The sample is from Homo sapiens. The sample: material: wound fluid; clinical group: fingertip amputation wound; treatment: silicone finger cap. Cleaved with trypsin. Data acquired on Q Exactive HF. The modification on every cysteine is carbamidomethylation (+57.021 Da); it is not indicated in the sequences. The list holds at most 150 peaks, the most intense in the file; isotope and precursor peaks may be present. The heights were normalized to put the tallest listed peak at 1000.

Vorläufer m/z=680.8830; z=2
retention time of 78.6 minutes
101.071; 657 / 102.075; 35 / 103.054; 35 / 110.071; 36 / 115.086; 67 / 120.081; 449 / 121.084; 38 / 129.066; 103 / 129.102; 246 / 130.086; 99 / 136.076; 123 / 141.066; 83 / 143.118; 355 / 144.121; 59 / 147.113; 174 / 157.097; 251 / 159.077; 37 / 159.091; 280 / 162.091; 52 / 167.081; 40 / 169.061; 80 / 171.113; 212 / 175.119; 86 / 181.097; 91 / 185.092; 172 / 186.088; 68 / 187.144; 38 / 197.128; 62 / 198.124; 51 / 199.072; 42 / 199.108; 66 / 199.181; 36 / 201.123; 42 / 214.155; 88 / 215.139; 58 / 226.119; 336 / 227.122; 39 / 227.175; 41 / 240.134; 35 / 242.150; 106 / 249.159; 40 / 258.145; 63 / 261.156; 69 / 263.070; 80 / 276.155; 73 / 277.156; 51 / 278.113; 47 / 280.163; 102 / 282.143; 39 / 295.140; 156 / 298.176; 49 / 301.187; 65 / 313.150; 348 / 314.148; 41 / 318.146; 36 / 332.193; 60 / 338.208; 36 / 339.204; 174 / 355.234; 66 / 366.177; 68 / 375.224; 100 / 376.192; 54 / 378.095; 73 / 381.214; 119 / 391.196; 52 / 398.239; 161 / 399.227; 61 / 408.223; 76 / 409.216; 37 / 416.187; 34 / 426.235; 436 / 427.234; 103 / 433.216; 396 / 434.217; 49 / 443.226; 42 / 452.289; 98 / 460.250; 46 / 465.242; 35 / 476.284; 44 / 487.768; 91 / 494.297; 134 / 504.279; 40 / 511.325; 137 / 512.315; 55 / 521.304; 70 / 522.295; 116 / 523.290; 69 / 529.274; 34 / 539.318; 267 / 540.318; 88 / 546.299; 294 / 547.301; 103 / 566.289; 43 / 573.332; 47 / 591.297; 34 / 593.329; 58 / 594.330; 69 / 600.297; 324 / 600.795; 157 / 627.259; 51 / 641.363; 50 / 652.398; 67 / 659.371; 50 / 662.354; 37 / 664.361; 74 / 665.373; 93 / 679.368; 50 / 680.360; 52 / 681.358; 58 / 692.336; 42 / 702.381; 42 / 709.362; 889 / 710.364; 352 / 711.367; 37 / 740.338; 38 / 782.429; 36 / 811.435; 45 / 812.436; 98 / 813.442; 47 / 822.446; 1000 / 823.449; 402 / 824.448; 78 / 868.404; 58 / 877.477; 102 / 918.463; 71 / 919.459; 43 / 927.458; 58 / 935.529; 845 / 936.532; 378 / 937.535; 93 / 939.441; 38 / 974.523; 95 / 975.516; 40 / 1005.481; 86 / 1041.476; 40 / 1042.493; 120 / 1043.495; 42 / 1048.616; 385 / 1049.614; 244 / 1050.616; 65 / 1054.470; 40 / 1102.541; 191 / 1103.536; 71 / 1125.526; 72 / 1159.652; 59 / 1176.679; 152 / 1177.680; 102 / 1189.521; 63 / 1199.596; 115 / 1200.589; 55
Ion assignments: 175.119 y1 | 822.446 y6 | 935.529 y7 | 226.119 b2 | 339.204 b3 | 426.235 b4 | 539.318 b5 | 702.381 b6 | 408.223 b4-H2O | 521.304 b5-H2O | 522.295 b5-NH3 | 101.071 a1 | 198.124 a2 | 398.239 a4 | 511.325 a5 | 280.163 internal-PLS-H2O | 298.176 internal-PLS | 136.076 imm. Y | 102.075 a1 M+1 | 227.122 b2 M+1 | 427.234 b4 M+1 | 540.318 b5 M+1 | 823.449 y6 M+1 | 824.448 y6 M+2 | 936.532 y7 M+1 | 937.535 y7 M+2
Proposed sequence: QPLSIYKP(+15.99)DKR - about even